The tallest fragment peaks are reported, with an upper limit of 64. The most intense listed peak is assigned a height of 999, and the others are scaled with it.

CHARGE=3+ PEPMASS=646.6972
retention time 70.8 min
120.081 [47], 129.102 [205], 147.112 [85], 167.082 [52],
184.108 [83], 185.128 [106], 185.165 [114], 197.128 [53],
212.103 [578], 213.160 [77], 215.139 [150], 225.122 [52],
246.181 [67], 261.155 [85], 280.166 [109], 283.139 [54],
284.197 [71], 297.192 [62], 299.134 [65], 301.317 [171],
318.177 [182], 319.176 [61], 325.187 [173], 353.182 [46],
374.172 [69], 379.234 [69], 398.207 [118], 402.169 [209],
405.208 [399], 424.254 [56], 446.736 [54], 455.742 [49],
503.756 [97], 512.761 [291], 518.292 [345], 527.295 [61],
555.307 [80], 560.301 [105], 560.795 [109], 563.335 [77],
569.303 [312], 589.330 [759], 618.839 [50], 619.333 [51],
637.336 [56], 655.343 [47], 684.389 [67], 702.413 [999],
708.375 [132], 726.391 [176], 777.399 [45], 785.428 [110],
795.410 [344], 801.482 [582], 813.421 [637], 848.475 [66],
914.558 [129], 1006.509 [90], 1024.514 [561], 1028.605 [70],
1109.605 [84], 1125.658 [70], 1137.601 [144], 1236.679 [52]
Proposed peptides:
  ELQRQASPNIVIALSGNK (near certain)
PTMs: none; Molecular formula: C83H144N26O27; Theoretical neutral mass: 1937.0694 Da; Bonds covered: 14 of 17; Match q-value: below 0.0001; Source protein: Ras-related protein Rab-5A (Rab5a, Q9CQD1); Species: Mus musculus; Measured neutral mass: 1937.070 Da; Order not fixed by the main ion series: E1-L2, Q3-R4, Q5-A6
Peaks accounted for:
| m/z | ion |
|---|---|
| 129.102 | y1-H2O |
| 147.112 | y1 |
| 184.108 | internal-PN-CO |
| 185.128 | internal-IA |
| 185.165 | internal-IV-CO |
| 212.103 | internal-PN |
| 213.160 | internal-IV |
| 215.139 | a2 |
| 225.122 | b2-H2O |
| 261.155 | y2 |
| 284.197 | internal-VIA |
| 299.134 | internal-SPN |
| 318.177 | y3 |
| 319.176 | b5-H2O(2+) |
| 325.187 | internal-PNI |
| 353.182 | b3-H2O |
| 398.207 | b7-H2O(2+) |
| 405.208 | y4 |
| 424.254 | internal-PNIV |
| 446.736 | b8-H2O(2+) |
| 455.742 | b8(2+) |
| 503.756 | b9-H2O(2+) |
| 512.761 | b9(2+) |
| 518.292 | y5 |
| 527.295 | b4 |
| 560.301 | b10-H2O(2+) |
| 560.795 | b10-NH3(2+) |
| 563.335 | y11(2+) |
| 569.303 | b10(2+) |
| 589.330 | y6 |
| 618.839 | b11(2+) |
| 637.336 | b5-H2O |
| 702.413 | y7 |
| 708.375 | b6-H2O |
| 726.391 | b6 |
| 785.428 | a7 |
| 795.410 | b7-H2O |
| 801.482 | y8 |
| 813.421 | b7 |
| 848.475 | y16(2+) |
| 914.558 | y9 |
| 1006.509 | b9-H2O |
| 1024.514 | b9 |
| 1028.605 | y10 |
| 1109.605 | a10 |
| 1125.658 | y11 |
| 1137.601 | b10 |
| 1236.679 | b11 |

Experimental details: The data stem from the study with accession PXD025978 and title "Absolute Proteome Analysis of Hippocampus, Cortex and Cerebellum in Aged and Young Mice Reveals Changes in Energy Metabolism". The sample was obtained from Mus musculus. Sample conditions: strain: C57BL/10J; extract: SDS lysate, MED FASP LysC and trypsin digest. Enzyme used for proteolysis: trypsin. Spectra were recorded on Q Exactive HF using HCD fragmentation.